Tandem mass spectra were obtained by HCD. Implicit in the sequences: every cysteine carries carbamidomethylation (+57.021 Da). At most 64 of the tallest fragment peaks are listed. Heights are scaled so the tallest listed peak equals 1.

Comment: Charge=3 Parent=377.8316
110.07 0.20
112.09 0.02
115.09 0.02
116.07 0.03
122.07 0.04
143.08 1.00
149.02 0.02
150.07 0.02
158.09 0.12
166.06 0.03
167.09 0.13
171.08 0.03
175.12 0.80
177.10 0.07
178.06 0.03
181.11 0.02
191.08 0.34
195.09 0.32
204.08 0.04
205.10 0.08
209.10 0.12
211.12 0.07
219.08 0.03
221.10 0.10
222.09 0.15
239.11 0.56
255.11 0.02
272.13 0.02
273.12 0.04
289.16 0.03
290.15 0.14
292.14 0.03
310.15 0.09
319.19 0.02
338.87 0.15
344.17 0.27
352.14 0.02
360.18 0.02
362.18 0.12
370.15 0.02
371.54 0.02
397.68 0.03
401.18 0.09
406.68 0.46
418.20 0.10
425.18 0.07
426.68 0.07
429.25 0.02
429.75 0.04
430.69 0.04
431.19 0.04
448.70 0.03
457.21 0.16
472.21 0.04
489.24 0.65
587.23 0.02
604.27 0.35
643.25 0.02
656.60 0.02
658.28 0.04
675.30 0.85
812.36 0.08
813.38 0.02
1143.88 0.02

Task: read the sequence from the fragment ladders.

For the precursor at m/z 377.8316 in charge state 3+, the neutral mass is 1130.473 Da.

The y ions, taken from the C-terminus, build up from water plus a proton (19.018):
y1 175.12: +156.10 = R
y2 290.15: +115.03 = D
y3 418.20: +128.05 = Q
y4 489.24: +71.04 = A
y5 604.27: +115.03 = D
y6 675.30: +71.03 = A
y7 812.36: +137.06 = H
From the final y ion to the full peptide (MH+): 319.12 = a gap, left open

From a start of one proton (1.007), the b ions read from the N-terminal end:
b2 219.08: +218.07 = maybe A + M(+15.99), or M + S; order not shown
b 643.25: +424.17 = a gap, left open

Given the precursor mass, the b ion at 219.08 and the y ion at 812.36 break bonds that are 101.05 apart: T

Partial sequence: {218.07}THADAQDR.

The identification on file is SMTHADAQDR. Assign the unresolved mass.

218.07: SM, 218.073 by calculation
Calculated mass 1130.477 Da; observed 1130.473 Da.

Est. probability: 99%
Peaks accounted for: y(1) at 175.12, y(2) at 290.15, y(3) at 418.20, y(4) at 489.24, y(5) at 604.27, y(6) at 675.30, y(7) at 812.36, y(7)(2+) at 406.68, y(8)(2+) at 457.21, b(2) at 219.08, b(6) at 643.25, y(1)-NH3 at 158.09, y(2)-H2O at 272.13, y(2)-NH3 at 273.12, y(3)-NH3 at 401.18, y(4)-NH3 at 472.21, y(6)-NH3 at 658.28, y(7)-H2O(2+) at 397.68, y(8)-NH3(2+) at 448.70, a(2) at 191.08, int(HA-CO) at 181.11, int(HA) at 209.10, int(TH-CO) at 211.12, int(TH-H2O) at 221.10, int(TH) at 239.11, int(THA-H2O) at 292.14, int(THA) at 310.15, int(MTH-H2O) at 352.14, int(MTH) at 370.15, int(THAD) at 425.18, imm. H at 110.07, imm. R-NH3 at 112.09